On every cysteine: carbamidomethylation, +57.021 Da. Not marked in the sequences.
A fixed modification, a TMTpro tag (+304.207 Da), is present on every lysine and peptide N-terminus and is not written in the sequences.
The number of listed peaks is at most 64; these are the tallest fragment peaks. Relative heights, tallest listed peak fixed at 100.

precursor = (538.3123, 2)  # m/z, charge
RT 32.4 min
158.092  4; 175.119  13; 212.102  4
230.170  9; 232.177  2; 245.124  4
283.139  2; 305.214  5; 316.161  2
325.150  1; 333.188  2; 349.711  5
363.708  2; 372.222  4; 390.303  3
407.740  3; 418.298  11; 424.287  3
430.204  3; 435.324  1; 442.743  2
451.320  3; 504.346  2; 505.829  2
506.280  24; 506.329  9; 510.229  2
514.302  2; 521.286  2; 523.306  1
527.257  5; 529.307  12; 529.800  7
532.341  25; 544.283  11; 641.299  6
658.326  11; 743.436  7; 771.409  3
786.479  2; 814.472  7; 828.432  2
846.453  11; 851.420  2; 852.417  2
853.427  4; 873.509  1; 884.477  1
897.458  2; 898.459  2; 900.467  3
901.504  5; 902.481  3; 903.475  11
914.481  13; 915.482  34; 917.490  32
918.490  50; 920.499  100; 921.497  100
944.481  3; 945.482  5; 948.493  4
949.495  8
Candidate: LNPNASR
Confidence: 0.99
Could also be: nothing close
Modified residues: only the fixed ones
Monoisotopic mass: 1074.6106 Da
Precursor error: -0.6 ppm
Intensity explained: 24%
Backbone bonds with an ion: 5 of 6
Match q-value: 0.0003
Source protein: RNA-binding protein NOB1 (NOB1, Q9ULX3)
Observed mass: 1074.610 Da
Fragment assignments:
| m/z | ion |
|---|---|
| 175.12 | y1 |
| 333.19 | y3 |
| 544.28 | y5 |
| 658.33 | y6 |
| 418.30 | b1 |
| 532.34 | b2 |
| 743.44 | b4 |
| 814.47 | b5 |
| 901.50 | b6 |
| 158.09 | y1-NH3 |
| 245.12 | y2-NH3 |
| 316.16 | y3-NH3 |
| 430.20 | y4-NH3 |
| 527.26 | y5-NH3 |
| 641.30 | y6-NH3 |
| 884.48 | b6-NH3 |
| 390.30 | a1 |
| 504.35 | a2 |
| 786.48 | a5 |
| 873.51 | a6 |
| 529.31 | prec-H2O²⁺ |
| 529.80 | prec-NH3²⁺ |
| 283.14 | int. PNA |
| 305.21 | tag ion |

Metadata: The biological source of the sample is Homo sapiens. Sample conditions: strain: GSC456; material: glioblastoma stem cells; health: glioblastoma; fraction: 04. Enzyme: trypsin. Instrument: Orbitrap Fusion Lumos (fragmentation by HCD).